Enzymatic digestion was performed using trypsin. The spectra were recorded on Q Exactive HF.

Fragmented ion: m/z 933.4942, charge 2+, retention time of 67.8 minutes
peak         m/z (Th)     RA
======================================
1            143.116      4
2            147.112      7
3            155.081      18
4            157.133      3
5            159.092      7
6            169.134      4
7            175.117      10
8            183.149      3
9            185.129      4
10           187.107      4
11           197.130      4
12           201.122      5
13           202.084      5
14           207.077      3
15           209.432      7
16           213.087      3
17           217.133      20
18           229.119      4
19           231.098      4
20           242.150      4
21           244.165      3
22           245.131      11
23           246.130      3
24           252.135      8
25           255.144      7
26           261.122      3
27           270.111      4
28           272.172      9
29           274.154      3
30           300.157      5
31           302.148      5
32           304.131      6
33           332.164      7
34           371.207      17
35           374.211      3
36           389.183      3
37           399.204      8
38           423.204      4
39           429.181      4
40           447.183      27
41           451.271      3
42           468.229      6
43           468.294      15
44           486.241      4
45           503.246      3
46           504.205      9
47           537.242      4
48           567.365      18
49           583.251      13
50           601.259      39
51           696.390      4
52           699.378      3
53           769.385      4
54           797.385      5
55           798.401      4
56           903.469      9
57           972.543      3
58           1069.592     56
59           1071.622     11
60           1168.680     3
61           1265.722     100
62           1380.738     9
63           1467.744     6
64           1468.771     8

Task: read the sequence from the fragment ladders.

Precursor: m/z 933.4942; charge: 2+; neutral mass: 1864.974 Da.

y ladder, read from the C-terminal end, beginning with water plus a proton (19.018):
y1 175.117: +156.099 = R
y2 272.172: +97.055 = P
y4 468.294: +196.122 = possibly P + V (order not shown)
y5 567.365: +99.071 = V
y6 696.390: +129.025 = E
y8 972.543: +276.153 = possibly L/I + Y (order not shown)
y9 1069.592: +97.049 = P
y10 1168.680: +99.088 = V
y11 1265.722: +97.042 = P
y12 1380.738: +115.016 = D
Gap from the last y ion to MH+: 485.24 = a gap (residues unknown)

b series from the N-terminal end, starting value H+ (1.007):
b2 155.081: +154.074 = possibly G + P (order not shown)
b3 252.135: +97.054 = P
b4 399.204: +147.069 = F
b5 486.241: +87.037 = S
b6 601.259: +115.018 = D
b8 797.385: +196.126 = possibly P + V (order not shown)

What the steps support is [gap 154.074]PFSDPVP[gap 276.153]EV[gap 196.122]PR; they leave the rest open.

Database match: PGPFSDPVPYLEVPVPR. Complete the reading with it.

154.074 Da is PG, whose residues add up to 154.074.
276.153 Da is YL, whose residues add up to 276.147.
196.122 Da is PV, whose residues add up to 196.121.
Its calculated mass is 1864.972 Da, and the precursor gives 1864.974.

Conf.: confident
Peak annotations: y11 1265.722 | y9 1069.592 | b6 601.259 | int PF-CO 217.133 | y5 567.365 | b2 155.081 | a4 371.207 | y4 468.294 | b6-H2O 583.251 | int PF 245.131 | y1 175.117 | y2 272.172 | y12 1380.738 | b4 399.204 | b3 252.135 | y2-NH3 255.144 | b5-H2O 468.229 | b8 797.385 | int GPF 302.148 | int EV-CO 201.122 | b5 486.241 | a8 769.385 | y6 696.390 | int EV 229.119 | int PV-CO 169.134 | int PV 197.130 | int DP 213.087 | int PYLE 503.246 | y10 1168.680 | int PY 261.122 | int GPFS 389.183 | y4-NH3 451.271 | y8 972.543